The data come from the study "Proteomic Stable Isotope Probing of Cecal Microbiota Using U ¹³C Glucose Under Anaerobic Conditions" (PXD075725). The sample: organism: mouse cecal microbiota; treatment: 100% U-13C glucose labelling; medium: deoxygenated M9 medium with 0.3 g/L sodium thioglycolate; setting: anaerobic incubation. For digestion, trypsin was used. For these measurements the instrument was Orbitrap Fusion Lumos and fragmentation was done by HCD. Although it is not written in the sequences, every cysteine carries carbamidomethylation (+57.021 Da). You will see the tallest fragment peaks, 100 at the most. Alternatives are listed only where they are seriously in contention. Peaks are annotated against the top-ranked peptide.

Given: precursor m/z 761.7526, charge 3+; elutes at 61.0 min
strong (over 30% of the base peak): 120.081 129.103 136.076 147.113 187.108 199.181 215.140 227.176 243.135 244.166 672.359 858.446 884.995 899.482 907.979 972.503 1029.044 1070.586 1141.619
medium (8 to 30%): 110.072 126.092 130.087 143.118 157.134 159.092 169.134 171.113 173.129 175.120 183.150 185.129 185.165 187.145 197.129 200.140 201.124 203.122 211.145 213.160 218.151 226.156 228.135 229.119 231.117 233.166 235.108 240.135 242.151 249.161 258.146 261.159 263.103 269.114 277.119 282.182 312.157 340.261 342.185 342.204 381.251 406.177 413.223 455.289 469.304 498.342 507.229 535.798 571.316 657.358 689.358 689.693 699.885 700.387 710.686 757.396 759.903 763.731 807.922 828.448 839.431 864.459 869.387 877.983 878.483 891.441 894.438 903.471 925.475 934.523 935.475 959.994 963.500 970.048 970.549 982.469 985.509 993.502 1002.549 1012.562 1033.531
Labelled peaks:
147.11 y1 +K
218.15 y2 +A
1070.59 y10
535.80 y10++
1141.62 y11 +A
571.32 y11++
699.89 y14++ +GSI
757.40 y15++ +D
807.92 y16++ +T
858.45 y17++ +T
907.98 y18++ +V
972.50 y19++ +E
1029.04 y20++ +I
227.18 b2 +LL
340.26 b3 +I
469.30 b4 +E
129.10 y1-H2O
130.09 y1-NH3
200.14 y2-H2O
201.12 y2-NH3
828.45 y8-NH3
963.50 y19-H2O++
199.18 a2
240.14 int(GSI-H2O)
258.15 int(GSI)
282.18 int(IAP)
342.20 int(IEV)
455.29 int(LIEV)
700.39 y14++ 13C
Proposed sequence: LLIEVTTDGSIAPQDALKEAAK [almost certain, 99%]
Mods: none | Chemical formula: C100H171N25O35 | Calculated mass: 2282.2369 Da | Matched intensity: 39% | Bonds covered: 11 of 21 | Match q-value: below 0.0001 | Precursor neutral mass: 2282.236 Da | Stretches of unproven order: G9-I11, P13-A20